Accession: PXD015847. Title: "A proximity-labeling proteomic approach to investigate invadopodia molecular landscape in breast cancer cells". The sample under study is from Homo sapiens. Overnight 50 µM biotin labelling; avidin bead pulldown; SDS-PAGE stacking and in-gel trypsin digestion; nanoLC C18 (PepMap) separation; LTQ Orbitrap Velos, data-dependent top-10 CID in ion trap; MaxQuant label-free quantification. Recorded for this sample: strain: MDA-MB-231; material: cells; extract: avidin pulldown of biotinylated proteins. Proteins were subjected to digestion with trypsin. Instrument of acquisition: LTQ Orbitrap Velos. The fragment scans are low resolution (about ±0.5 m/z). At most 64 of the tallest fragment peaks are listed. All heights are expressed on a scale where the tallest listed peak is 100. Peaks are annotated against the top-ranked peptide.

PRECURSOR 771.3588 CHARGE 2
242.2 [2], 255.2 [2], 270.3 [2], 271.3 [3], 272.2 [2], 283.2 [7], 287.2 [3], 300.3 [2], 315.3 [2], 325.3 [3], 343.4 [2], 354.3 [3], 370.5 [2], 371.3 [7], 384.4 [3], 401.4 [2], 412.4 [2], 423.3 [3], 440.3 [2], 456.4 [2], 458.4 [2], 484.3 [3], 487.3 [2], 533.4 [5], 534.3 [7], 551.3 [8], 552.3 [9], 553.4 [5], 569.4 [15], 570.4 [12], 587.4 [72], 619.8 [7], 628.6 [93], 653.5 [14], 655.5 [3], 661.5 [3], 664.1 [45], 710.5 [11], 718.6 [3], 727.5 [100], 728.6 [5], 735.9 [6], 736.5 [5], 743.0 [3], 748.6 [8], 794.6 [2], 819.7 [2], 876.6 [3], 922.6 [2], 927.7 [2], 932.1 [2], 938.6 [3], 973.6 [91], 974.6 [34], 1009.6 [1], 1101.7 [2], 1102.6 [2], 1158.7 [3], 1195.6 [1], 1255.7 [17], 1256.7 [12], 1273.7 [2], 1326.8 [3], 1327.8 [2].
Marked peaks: 533.4 (y4+), 661.5 (y5+), 748.6 (y6+), 876.6 (y8+), 973.6 (y9+), 487.3 (y9++), 1101.7 (y10+), 1158.7 (y11+), 1255.7 (y12+), 628.6 (y12++), 1326.8 (y13+), 664.1 (y13++), 287.2 (b3+), 384.4 (b4+), 569.4 (b6+), 794.6 (b9+), 1009.6 (b11+), 1195.6 (b12+), 270.3 (b3-NH3+), 423.3 (b5-H2O+), 552.3 (b6-NH3+), 974.6 (y9+ M+1), 1102.6 (y10+ M+1), 1256.7 (y12+ M+1), 1327.8 (y13+ M+1)
ID: SQAPGQPGASQWGS[Formyl]R
Confidence: strong
Modifications: formylation on S14
Molecular formula: C64H96N22O23
Calculated monoisotopic mass: 1540.7019 Da
Error: +0.8 ppm
From protein: DAZ-associated protein 1 (DAZAP1, Q96EP5)
Location: 195-209